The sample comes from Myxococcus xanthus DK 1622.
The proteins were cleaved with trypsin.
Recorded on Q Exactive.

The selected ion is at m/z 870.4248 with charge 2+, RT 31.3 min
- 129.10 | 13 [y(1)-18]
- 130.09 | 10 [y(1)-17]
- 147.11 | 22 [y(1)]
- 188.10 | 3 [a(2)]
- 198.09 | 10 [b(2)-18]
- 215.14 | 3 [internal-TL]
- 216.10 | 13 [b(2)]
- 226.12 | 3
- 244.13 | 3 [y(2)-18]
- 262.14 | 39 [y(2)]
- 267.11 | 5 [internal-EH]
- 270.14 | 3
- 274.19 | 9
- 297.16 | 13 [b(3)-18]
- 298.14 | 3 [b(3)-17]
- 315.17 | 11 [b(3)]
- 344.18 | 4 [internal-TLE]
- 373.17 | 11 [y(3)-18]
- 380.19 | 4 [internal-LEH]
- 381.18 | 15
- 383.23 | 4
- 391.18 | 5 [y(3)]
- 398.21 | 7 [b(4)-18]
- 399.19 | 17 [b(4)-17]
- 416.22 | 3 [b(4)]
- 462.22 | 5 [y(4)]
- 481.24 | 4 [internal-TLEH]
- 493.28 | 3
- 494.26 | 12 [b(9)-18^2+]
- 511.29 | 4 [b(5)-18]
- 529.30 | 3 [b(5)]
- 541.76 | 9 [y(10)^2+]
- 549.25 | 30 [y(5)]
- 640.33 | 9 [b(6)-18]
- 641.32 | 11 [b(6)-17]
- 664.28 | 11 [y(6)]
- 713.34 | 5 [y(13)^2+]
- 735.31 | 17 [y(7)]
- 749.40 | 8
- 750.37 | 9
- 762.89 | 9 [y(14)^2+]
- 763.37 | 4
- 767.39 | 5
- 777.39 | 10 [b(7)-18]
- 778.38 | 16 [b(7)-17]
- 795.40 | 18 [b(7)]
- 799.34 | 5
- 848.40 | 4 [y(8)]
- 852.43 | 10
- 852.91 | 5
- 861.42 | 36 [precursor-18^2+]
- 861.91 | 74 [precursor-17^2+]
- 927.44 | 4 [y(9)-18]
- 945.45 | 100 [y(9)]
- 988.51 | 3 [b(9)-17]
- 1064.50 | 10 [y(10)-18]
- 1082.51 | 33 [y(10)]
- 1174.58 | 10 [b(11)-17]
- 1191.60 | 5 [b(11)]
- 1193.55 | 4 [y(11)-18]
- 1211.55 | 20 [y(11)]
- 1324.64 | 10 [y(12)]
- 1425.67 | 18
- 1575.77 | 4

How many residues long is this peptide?
A total of 16 residues.

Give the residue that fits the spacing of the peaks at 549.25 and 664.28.
Peak-to-peak difference 115.03; matches aspartate (D), residue mass 115.03.

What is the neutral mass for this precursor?
First m/z − 1.00728, then × 2: 1738.835 Da.

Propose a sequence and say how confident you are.
QSVTLEHPIADSAEDK
Probability: 99%
Not ruled out: none found

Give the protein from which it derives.
Tryptophan halogenase (MXAN_1285, Q1DCT1), residues 492 to 507.

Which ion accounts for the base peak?
mz=945.45; ion=y(9); description=the last 9 residues (PIADSAEDK), charge 1+